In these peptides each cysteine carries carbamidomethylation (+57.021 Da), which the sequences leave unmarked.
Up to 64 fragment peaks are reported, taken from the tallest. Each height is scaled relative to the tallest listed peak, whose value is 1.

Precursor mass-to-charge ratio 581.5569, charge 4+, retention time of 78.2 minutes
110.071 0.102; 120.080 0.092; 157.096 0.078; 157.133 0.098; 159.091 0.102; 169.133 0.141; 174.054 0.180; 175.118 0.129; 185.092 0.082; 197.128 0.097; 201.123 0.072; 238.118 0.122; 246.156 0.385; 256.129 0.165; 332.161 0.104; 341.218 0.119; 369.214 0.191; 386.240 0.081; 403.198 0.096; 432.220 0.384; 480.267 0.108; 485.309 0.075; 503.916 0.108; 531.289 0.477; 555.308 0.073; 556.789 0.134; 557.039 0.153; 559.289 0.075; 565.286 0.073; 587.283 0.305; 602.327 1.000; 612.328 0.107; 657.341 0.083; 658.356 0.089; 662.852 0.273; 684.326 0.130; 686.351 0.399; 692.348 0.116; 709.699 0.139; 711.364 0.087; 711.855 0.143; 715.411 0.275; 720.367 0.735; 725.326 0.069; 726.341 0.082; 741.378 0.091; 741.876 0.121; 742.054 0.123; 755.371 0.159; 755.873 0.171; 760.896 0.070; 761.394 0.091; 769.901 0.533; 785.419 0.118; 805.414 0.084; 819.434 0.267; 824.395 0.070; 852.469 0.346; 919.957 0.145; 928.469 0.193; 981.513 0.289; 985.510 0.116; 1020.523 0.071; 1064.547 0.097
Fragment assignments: [(175.118, "y1"), (246.156, "y2"), (432.220, "y4"), (531.289, "y5"), (602.327, "y6"), (715.411, "y7"), (852.469, "y8"), (981.513, "y9"), (555.308, "y10(2+)"), (612.328, "y11(2+)"), (662.852, "y12(2+)"), (720.367, "y13(2+)"), (769.901, "y14(2+)"), (819.434, "y15(2+)"), (928.469, "y16(2+)"), (1020.523, "y18(2+)"), (709.699, "y19(3+)"), (742.054, "y20(3+)"), (556.789, "y20(4+)"), (197.128, "b2"), (686.351, "b6"), (785.419, "b7"), (711.364, "y13-H2O(2+)"), (711.855, "y13-NH3(2+)"), (760.896, "y14-H2O(2+)"), (919.957, "y16-NH3(2+)"), (169.133, "a2"), (658.356, "a6"), (157.096, "internal VG"), (185.092, "internal PS"), (238.118, "internal PSA-H2O"), (256.129, "internal PSA"), (332.161, "internal IW[+31.9898]"), (341.218, "internal IAVG"), (369.214, "internal PSAI"), (403.198, "internal AIW[+31.9898]"), (587.283, "internal PSAIW[+31.9898]"), (110.071, "Imm-H"), (159.091, "Imm-W"), (557.039, "y20(4+) M+1"), (761.394, "y14-H2O(2+) M+1")]
First choice: VPSAIW[+31.9898]VVDTNKEHIAVGEAR [very likely]
Modifications: dioxidation on W6
Formula: C102H163N29O33
Error: +0.7 ppm
Matched intensity: 79%
Bond coverage: 18 of 20
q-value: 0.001

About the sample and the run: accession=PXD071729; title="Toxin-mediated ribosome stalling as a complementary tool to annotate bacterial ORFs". The biological material was derived from Mycobacterium tuberculosis H37Rv. Peptides were produced with trypsin as the protease. Instrument of acquisition: Orbitrap Eclipse.